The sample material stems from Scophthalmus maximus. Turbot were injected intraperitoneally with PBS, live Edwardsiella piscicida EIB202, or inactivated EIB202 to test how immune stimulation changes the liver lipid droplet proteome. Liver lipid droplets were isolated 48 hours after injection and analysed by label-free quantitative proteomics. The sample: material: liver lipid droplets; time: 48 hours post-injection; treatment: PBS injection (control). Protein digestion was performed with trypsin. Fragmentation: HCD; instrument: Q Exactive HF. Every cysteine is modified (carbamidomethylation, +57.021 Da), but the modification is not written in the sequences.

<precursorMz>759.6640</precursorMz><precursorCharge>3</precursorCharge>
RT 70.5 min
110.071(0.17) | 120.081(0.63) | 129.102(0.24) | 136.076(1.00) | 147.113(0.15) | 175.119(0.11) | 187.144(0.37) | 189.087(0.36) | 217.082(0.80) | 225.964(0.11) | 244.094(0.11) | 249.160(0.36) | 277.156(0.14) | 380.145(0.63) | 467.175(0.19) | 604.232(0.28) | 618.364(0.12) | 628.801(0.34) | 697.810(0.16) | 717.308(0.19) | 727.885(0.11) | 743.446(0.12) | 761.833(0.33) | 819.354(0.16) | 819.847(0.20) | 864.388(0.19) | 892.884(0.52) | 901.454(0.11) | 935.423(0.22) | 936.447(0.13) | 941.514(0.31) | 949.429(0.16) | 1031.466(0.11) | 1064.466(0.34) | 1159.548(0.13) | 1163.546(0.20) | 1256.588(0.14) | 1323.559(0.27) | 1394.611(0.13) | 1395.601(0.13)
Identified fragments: y1 +K = 147.113 | y3 +CC = 467.175 | y4 +H = 604.232 | y5 +L = 717.308 | y6 +F = 864.388 | y7 +A = 935.423 | y8 +E = 1064.466 | y9 +V = 1163.546 | y10 +C = 1323.559 | y11 +A = 1394.611 | y11(2+) = 697.810 | y13(2+) +GA = 761.833 | y14(2+) +D = 819.354 | y15(2+) +F = 892.884 | y16(2+) +I = 949.429 | b2 +SE = 217.082 | b3 +Y = 380.145 | y1-H2O = 129.102 | b13-H2O = 1395.601 | a2 = 189.087 | int DGA = 244.094 | int YI-CO = 249.160 | int YI = 277.156 | immonium H = 110.071 | immonium F = 120.081 | immonium Y = 136.076
ID: SEYIFDGAACVEAFLHCCK
Confidence in the match: 99%
Alternatives: none
Mass error: +0.1 ppm | Share of listed intensity explained: 77% | Cleavages seen: 15 of 18 | Measured neutral mass: 2275.970 Da